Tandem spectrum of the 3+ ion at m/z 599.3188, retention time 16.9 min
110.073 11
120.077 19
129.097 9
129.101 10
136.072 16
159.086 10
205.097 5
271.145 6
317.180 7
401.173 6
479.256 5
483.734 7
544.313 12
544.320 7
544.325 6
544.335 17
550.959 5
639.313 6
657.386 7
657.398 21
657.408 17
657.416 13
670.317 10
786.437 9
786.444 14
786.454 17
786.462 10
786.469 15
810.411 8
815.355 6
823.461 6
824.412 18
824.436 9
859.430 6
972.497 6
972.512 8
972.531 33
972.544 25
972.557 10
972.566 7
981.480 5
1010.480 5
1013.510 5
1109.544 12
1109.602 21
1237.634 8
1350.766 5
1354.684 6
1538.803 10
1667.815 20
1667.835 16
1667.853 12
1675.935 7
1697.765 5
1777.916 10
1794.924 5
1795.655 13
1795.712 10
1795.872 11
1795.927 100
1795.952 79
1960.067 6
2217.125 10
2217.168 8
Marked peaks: 544.320 -> y5, 657.408 -> y6, 786.444 -> y7, 972.531 -> y8, 1109.602 -> y9, 1237.634 -> y10, 1350.766 -> y11, 1538.803 -> y13, 1667.835 -> y14, 824.412 -> b7, 1010.480 -> b8, 271.145 -> b5-H2O++, 670.317 -> b6-NH3, 1795.927 -> precursor, 110.073 -> H immonium
Proposed sequence: KEGMLQHWELGQALR - firm
PTMs: none
Formula: C79H126N24O22S
Calculated monoisotopic mass: 1794.9199 Da
Error: +8.1 ppm
Cleavages seen: 9 of 14
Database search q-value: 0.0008
Protein's organism: Homo sapiens
Measured neutral mass: 1794.935 Da
Order taken from the database: G3-M4, G11-R15

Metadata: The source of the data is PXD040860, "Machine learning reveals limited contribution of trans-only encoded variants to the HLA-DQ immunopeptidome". organism=Homo sapiens. The peptides were measured without protease digestion. The instrument was TripleTOF 5600.